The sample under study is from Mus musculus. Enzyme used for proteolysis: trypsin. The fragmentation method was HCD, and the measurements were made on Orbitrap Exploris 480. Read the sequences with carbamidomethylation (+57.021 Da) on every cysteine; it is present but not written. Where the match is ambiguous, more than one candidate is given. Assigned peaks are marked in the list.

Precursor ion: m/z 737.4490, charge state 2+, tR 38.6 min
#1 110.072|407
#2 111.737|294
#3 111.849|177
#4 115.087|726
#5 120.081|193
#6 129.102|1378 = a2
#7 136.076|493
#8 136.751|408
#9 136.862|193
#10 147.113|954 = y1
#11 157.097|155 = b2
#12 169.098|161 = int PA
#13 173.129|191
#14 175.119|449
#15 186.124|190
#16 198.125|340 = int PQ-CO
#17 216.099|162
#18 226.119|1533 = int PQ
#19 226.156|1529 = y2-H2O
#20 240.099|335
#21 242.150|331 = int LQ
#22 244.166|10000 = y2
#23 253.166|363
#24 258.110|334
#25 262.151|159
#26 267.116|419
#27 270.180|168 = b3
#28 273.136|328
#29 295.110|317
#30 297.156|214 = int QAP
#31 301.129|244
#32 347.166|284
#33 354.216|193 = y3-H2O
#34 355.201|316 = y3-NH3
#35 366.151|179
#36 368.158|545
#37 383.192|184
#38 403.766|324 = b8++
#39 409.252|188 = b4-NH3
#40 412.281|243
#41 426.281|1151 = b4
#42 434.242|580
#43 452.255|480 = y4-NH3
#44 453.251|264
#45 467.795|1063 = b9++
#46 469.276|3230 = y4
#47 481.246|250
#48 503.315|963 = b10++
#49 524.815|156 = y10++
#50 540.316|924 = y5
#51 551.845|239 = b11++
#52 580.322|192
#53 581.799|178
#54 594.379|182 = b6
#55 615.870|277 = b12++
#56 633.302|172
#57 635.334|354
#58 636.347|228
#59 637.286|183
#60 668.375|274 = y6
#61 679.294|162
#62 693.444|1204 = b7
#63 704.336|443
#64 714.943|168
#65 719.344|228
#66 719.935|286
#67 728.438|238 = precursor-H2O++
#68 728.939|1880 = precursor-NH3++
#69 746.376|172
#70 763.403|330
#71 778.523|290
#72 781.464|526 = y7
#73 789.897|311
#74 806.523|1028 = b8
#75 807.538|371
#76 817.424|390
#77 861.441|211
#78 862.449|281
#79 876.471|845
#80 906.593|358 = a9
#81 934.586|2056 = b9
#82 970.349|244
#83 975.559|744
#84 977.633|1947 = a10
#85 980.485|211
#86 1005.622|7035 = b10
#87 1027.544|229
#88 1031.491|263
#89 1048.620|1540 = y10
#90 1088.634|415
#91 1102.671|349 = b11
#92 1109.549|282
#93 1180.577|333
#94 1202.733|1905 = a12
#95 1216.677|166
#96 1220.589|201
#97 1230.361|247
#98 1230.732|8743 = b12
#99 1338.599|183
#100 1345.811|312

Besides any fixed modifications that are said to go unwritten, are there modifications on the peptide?
No modification to report.

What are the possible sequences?
GVLRPAVLQAPQPK [secure]

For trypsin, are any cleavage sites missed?
None.

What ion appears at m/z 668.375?
The m/z 668.375 peak is y6, meaning the last 6 residues (QAPQPK), charge 1+.

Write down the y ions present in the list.
y1, y2, y4, y5, y6, y7 and y10.

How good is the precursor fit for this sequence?
+0.5 ppm, based on a calculated m/z of 737.4486.